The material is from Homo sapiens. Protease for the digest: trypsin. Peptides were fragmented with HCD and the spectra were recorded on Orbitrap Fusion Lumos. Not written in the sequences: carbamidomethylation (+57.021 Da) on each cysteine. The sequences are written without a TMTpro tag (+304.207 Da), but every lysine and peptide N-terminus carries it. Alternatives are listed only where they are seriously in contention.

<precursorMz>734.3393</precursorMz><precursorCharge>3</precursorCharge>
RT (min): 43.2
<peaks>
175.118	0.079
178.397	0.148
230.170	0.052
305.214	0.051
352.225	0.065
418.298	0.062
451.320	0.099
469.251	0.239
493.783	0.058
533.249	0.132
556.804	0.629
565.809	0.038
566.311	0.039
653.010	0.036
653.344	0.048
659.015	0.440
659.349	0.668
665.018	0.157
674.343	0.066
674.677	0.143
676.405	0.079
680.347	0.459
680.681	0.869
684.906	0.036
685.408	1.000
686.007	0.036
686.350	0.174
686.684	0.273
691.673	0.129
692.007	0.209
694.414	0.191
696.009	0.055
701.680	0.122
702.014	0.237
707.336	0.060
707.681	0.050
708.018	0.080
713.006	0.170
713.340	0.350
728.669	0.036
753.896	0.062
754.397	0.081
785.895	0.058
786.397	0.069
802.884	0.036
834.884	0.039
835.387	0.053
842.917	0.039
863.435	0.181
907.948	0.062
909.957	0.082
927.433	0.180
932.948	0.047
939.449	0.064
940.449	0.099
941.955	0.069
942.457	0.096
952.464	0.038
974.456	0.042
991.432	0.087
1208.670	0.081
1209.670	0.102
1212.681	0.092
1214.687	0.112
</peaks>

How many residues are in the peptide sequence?
A total of 16 residues.

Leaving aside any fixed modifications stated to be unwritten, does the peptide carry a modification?
Yes: phosphorylation on S8, oxidation on M10 and oxidation on M15.

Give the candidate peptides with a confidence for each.
IERPGEGS(ph)PM(ox)VDNPM(ox)R - near certain, 99%

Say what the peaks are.
175.118	y1+
533.249	y4+
991.432	y8+
418.298	b1+
352.225	b3++
493.783	b6++
834.884	b12++
469.251	y4-CH4SO+
927.433	y8-CH4SO+
556.804	b8-H3PO4++
785.895	b12-H3PO4++
842.917	b13-H3PO4++
701.680	precursor-H3PO4+++
713.006	precursor-CH4SO+++
728.669	precursor-NH3+++
305.214	intact tag
702.014	precursor-H3PO4+++ isotope
713.340	precursor-CH4SO+++ isotope
786.397	b12-H3PO4++ isotope
835.387	b12++ isotope

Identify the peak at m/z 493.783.
m/z 493.783: b6++, the first 6 residues (IERPGE), charge 2+.

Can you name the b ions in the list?
b1, b3, b6 and b12.

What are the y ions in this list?
y1, y4 and y8.